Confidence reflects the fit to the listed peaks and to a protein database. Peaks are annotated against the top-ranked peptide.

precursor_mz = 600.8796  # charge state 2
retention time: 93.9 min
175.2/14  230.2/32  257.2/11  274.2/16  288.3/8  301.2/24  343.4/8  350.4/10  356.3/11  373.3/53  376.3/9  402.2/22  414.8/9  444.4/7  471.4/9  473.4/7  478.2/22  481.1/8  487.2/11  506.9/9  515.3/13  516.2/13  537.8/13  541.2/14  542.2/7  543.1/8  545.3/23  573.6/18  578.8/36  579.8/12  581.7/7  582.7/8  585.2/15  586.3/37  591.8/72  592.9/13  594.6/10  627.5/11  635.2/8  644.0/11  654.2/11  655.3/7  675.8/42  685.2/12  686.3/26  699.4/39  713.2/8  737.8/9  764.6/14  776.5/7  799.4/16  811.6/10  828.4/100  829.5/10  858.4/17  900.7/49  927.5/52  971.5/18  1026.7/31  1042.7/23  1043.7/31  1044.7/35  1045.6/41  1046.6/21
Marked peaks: 175.2: y1 +R; 274.2: y2 +V; 373.3: y3 +V; 686.3: y6 +ALE; 799.4: y7 +I; 900.7: y8 +T; 301.2: b1 +[TMT6plex]-A; 402.2: b2 +T; 515.3: b3 +I; 586.3: b4 +A; 699.4: b5 +L; 828.4: b6 +E; 927.5: b7 +V; 1026.7: b8 +V; 487.2: a3; 591.8: p-H2O++; 829.5: b6 iso1
Call: [TMT6plex]-ATIALEVVR
Estimated confidence: very strong, 99%
Not ruled out: n/a
Bond coverage: 8 of 8 | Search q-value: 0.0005 | Source protein: NADH:flavin oxidoreductase (PAPYR_2387, A0ABQ8UQ89) | Protein positions: 189-197 | Species: Paratrimastix pyriformis | Residues whose order the peaks leave open: none

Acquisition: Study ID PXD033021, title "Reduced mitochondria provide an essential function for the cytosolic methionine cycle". Sample source (organism): Paratrimastix pyriformis. Recorded for this sample: material: cells; tmt channels: differential centrifugation subcellular fractions (LOPIT). The peptides come from proteins digested with trypsin. Acquired on Orbitrap Fusion with CID. MS2 resolution: low (0.5 m/z tolerance).